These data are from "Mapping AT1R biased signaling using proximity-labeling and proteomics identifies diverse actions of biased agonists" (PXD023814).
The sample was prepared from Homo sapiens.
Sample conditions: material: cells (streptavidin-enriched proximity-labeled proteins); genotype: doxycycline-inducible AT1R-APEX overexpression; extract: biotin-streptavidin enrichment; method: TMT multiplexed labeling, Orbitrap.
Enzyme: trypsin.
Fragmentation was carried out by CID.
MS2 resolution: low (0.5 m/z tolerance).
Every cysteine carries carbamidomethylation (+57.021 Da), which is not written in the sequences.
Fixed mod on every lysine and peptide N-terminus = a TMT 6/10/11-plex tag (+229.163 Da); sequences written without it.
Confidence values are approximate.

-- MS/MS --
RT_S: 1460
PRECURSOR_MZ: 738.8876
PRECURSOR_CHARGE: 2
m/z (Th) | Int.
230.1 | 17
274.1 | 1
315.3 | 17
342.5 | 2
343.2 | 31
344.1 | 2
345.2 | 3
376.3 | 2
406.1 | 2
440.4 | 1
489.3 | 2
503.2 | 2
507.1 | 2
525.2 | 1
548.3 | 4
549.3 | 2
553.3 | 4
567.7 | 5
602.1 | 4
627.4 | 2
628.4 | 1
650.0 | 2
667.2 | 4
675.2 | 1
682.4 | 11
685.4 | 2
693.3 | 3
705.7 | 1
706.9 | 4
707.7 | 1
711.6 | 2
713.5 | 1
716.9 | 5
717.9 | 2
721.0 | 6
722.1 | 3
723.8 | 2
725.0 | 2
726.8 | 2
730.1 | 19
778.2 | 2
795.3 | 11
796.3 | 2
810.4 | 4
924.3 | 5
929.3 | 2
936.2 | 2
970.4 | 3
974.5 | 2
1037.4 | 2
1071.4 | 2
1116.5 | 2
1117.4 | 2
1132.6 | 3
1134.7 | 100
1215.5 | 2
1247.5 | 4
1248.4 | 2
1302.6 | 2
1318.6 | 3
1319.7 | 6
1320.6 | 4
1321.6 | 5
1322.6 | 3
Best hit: LPLEQCTGSSR [very high, 99%]
Mods: only the fixed ones | Formula: C58[13C]4H106N17[15N]O21S | Mass error: +0.1 ppm | Cleavages seen: 8 of 10 | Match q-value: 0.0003 | Organism: Homo sapiens | Order taken from the database: G8-S10
Ions assigned: {"315.3": "a1", "343.2": "b1", "406.1": "y4", "507.1": "y5", "553.3": "b3", "567.7": "y10^2+", "667.2": "y6", "682.4": "b4", "730.1": "parent-H2O^2+", "778.2": "y7-NH3", "795.3": "y7", "796.3": "y7 M+1", "810.4": "b5", "924.3": "y8", "970.4": "b6", "1037.4": "y9", "1134.7": "y10", "1302.6": "b10"}